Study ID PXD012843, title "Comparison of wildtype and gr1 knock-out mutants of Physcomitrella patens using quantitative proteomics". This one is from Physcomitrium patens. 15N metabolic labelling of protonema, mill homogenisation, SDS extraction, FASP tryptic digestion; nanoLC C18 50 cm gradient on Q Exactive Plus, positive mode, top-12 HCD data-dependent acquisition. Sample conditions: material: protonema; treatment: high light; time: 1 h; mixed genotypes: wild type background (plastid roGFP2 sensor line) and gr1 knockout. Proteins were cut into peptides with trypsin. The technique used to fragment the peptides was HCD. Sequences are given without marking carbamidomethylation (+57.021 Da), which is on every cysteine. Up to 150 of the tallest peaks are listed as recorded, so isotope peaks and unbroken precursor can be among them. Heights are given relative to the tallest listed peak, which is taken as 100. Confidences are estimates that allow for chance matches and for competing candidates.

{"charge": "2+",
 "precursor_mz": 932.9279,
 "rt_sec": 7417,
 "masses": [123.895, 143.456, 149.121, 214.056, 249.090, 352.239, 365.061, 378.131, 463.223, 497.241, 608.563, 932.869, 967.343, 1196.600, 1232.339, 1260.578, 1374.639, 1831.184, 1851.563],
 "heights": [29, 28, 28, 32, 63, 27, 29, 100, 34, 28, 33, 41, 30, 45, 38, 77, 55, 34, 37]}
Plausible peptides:
- TM(+15.99)EINPDNQIM(+15.99)EELR (0.90)
Mods: oxidation on M2 and oxidation on M11 | Matched intensity: 37% | Backbone bonds with an ion: 4 of 14
Marked peaks: {"378.13": "b3", "1260.58": "y10", "249.09": "b2", "1374.64": "y11"}